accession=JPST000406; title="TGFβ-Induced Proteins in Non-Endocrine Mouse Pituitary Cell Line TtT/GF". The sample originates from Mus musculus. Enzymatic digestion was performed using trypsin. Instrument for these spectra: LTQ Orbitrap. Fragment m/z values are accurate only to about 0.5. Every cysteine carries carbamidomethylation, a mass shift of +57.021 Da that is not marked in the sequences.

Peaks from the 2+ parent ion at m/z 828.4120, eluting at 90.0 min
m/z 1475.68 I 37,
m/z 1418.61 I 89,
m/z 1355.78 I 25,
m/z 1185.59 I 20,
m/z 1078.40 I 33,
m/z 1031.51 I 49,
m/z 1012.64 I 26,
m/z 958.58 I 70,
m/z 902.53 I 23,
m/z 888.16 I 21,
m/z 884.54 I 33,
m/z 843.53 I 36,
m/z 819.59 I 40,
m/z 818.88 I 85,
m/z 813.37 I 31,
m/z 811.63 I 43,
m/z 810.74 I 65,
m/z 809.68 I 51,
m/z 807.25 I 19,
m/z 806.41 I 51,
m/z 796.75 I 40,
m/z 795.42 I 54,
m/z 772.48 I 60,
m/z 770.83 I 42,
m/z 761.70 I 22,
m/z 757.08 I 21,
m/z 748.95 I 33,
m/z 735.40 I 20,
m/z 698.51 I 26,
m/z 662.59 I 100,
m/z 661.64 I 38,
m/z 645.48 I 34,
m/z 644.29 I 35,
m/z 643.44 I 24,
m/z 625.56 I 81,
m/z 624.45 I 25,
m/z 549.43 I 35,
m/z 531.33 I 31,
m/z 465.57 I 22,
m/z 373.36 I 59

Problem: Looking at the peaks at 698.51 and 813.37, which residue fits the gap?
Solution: The difference is 114.86, which corresponds to aspartate (D), residue mass 115.03.

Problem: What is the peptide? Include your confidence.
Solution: GVLEDALDAFCQVGR[Label:13C(6)] (confidence 99%)

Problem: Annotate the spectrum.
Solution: b(13) 1418.61 | y(5) 625.56 | y(8) 958.58 | y(6) 772.48 | b(10) 1031.51 | parent-H2O^2 819.59 | b(14) 1475.68 | y(7) 843.53 | b(9) 884.54 | b(8) 813.37 | b(7) 698.51 | y(4) 465.57

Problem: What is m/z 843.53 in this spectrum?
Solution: The ion y(7) accounts for m/z 843.53: the last 7 residues (AFCQVGR), charge 1+.

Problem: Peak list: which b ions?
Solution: b7, b8, b9, b10, b13 and b14.